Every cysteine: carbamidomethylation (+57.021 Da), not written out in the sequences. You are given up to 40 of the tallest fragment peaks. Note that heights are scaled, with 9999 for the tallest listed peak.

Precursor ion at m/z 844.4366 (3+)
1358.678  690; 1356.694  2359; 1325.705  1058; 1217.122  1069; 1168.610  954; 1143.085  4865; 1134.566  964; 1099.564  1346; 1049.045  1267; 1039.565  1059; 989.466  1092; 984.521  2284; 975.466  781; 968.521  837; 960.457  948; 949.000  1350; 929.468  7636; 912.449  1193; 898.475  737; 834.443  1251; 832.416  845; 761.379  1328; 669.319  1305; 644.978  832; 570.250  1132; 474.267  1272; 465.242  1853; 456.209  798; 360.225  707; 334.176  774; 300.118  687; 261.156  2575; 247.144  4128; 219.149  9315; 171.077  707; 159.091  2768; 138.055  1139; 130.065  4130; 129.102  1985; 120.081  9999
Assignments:
120.081	imm(F)
129.102	y1-H2O
159.091	imm(W)
219.149	a2
247.144	b2
261.156	y2
334.176	b3
360.225	y3
456.209	int PASAE
465.242	y9^2
474.267	y4
570.250	int PASAEN
761.379	y7
832.416	y8
834.443	y15^2
898.475	y16^2
912.449	y9-NH3
929.468	y9
949.000	y17^2
984.521	y18^2
1049.045	y19^2
1099.564	y20^2
1134.566	y21-NH3^2
1143.085	y21^2
1325.705	y13
Assignment: VFSTEATQWRPSLVPASAENVNK
Estimated probability: 0.99
Alternatives: n/a
PTMs: none
Elemental formula: C112H175N31O36
Calculated mass: 2530.2816 Da
Precursor error: +2.5 ppm
Cleavages seen: 14 of 22
Protein: Inter-alpha-trypsin inhibitor heavy chain H4 (ITIH4, Q14624)
Position in protein: 314-336
Specificity: one end was not made by the enzyme
Residues the ladder does not order: V1-F2, W9-R10, P11-V14, S17-E19, N22-K23

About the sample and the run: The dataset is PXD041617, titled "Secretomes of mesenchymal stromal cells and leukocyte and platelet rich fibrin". Taxonomy: Homo sapiens. The sample: material: L-PRF conditioned medium; extract: conditioned medium, 3 kDa ultrafiltration. Digested with trypsin. Fragmentation: HCD; instrument: LTQ Orbitrap Elite.